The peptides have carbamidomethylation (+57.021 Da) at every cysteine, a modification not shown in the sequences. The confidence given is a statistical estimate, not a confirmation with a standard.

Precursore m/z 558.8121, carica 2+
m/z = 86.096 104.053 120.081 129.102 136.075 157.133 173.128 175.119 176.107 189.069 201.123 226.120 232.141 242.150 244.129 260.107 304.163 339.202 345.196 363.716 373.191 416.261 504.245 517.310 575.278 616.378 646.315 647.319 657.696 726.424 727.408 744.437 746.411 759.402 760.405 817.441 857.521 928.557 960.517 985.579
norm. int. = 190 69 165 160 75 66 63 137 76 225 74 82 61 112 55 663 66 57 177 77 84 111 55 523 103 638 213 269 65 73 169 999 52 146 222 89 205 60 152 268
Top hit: MGAIQVTALGR
Est. probability: 99%
Modified residues: none; Molecular formula: C47H85N15O14S; Calculated monoisotopic mass: 1115.6121 Da; Mass error: -2.2 ppm; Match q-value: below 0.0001; Protein's organism: Toxoplasma gondii; Observed mass: 1115.610 Da
Ions assigned: y1 175.119, y2 232.141, y4 416.261, y5 517.310, y6 616.378, y7 744.437, y8 857.521, y9 928.557, y10 985.579, b2 189.069, b3 260.107, b4 373.191, y7-H2O 726.424, y7-NH3 727.408, y7-H2O++ 363.716, a4 345.196, int(VT-CO) 173.128, int(VT) 201.123, int(IQ) 242.150, imm(L/I) 86.096, imm(M) 104.053

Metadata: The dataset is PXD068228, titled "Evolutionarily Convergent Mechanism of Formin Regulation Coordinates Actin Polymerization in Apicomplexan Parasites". The sample is from Toxoplasma gondii ME49. Experimental condition: strain: ME49; extract: in-gel tryptic digest. Digestion enzyme: trypsin. Acquisition was done on Orbitrap Eclipse.